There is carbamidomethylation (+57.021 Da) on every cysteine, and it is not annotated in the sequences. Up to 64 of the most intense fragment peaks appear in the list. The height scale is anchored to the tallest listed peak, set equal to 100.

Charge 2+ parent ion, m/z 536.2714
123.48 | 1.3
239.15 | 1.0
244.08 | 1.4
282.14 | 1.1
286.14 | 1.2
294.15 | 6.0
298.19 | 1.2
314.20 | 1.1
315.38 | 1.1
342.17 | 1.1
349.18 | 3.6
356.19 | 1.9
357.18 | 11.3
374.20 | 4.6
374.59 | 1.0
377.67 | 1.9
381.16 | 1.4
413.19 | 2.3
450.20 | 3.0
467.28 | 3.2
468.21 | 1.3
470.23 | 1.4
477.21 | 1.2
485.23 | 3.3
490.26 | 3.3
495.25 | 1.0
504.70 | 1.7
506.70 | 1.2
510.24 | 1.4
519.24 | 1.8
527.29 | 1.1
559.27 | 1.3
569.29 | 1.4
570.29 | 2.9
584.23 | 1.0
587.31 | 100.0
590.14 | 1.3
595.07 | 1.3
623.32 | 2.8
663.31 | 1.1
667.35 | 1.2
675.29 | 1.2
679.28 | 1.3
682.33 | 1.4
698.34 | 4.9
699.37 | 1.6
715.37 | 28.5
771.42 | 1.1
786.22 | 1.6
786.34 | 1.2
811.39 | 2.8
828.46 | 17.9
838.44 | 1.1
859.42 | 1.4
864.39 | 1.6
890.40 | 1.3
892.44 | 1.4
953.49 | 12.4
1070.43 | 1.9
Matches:
#1 ENLQPSLDR, probability 99%
Formula: C44H74N14O17 | Mass error: -6.9 ppm | Matched intensity: 67% | Bond coverage: 4 of 8 | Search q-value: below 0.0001 | From protein: Structural maintenance of chromosomes protein (PDIGIT_LOCUS3141, A0A9W4U6C5) | Protein positions: 826-834 | Observed mass: 1070.528 Da
Peak assignments:
y4 490.26
y5 587.31
y6 715.37
y7 828.46
b3 357.18
b4 485.23
y5-NH3 570.29
y6-NH3 698.34
y6-H2O^2+ 349.18
b4-NH3 468.21
int(NLQ) 356.19

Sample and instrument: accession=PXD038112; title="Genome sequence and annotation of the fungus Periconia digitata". The biological material was derived from Periconia digitata. The sample: strain: Y3 (CNCM I-4278); material: mycelium. Enzymatic digestion was performed using trypsin. Which instrument? timsTOF Pro.